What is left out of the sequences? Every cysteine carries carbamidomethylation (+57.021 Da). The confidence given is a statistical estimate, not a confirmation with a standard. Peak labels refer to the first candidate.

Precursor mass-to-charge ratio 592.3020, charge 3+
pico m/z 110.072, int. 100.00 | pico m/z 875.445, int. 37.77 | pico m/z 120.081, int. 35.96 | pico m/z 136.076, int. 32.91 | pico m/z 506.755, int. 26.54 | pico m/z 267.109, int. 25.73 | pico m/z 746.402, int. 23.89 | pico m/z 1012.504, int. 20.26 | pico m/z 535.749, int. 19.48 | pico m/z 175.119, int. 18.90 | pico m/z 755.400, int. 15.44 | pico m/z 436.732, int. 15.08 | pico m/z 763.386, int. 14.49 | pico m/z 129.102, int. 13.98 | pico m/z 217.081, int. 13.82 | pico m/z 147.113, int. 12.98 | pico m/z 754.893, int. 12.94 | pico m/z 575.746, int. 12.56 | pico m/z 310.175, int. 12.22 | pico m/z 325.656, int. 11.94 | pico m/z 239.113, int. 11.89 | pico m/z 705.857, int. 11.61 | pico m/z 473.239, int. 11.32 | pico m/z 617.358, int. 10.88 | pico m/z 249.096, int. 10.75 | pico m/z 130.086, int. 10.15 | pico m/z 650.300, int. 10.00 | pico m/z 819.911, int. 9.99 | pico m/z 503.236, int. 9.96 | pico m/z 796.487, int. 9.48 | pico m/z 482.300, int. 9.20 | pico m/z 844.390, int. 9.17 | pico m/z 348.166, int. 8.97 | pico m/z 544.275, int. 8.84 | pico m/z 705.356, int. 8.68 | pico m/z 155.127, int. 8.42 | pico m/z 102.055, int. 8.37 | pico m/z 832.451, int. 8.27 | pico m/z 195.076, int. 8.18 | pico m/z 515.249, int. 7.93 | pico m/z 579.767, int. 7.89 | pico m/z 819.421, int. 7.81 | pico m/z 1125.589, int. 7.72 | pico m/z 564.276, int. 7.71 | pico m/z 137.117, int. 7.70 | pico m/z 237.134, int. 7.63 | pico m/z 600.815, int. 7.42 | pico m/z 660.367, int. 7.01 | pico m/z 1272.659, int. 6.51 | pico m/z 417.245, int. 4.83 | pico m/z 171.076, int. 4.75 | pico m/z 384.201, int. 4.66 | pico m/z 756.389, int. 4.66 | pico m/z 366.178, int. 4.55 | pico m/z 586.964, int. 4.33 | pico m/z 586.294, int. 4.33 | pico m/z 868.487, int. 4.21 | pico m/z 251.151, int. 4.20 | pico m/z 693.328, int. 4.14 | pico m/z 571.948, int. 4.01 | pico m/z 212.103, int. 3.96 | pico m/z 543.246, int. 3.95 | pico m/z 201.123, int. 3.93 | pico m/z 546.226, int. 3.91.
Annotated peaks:
175.119: y1+ +R
417.245: y3+ +LE
617.358: y5+ +SI
746.402: y6+ +E
875.445: y7+ +E
1012.504: y8+ +H
506.755: y8++
1125.589: y9+ +L
1272.659: y10+ +F
705.356: y11++ +H
754.893: y12++ +V
819.421: y13++ +E
267.109: b2+ +HE
366.178: b3+ +V
503.236: b4+ +H
650.300: b5+ +F
325.656: b5++
763.386: b6+ +L
515.249: b8++ +HE
579.767: b9++ +E
249.096: b2-H2O+
348.166: b3-H2O+
239.113: a2+
586.294: parent-H2O+++
201.123: internal SI
217.081: internal ES
237.134: internal VH
251.151: internal LH
384.201: internal VHF
102.055: imm(E)
110.072: imm(H)
120.081: imm(F)
705.857: y11++ isotope
755.400: y12++ isotope
Potential peptides:
1. HEVHFLHEESILER - 99%
Chemical formula: C79H119N23O24; Theoretical neutral mass: 1773.8798 Da; Precursor mass error: +2.4 ppm; Protein match: DNA mismatch repair protein Mlh1 (MLH1, P40692); Location: 312-325; Protein's organism: Homo sapiens

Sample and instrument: The material is from Homo sapiens. Sample conditions: material: formalin-fixed paraffin-embedded tumor tissue; clinical group: diffuse large B-cell lymphoma; mixed: patient tumor and super-SILAC cell line standard; extract: tryptic peptides, strong anion exchange fractionation. Proteins were cut into peptides with trypsin. Fragmentation was done with HCD.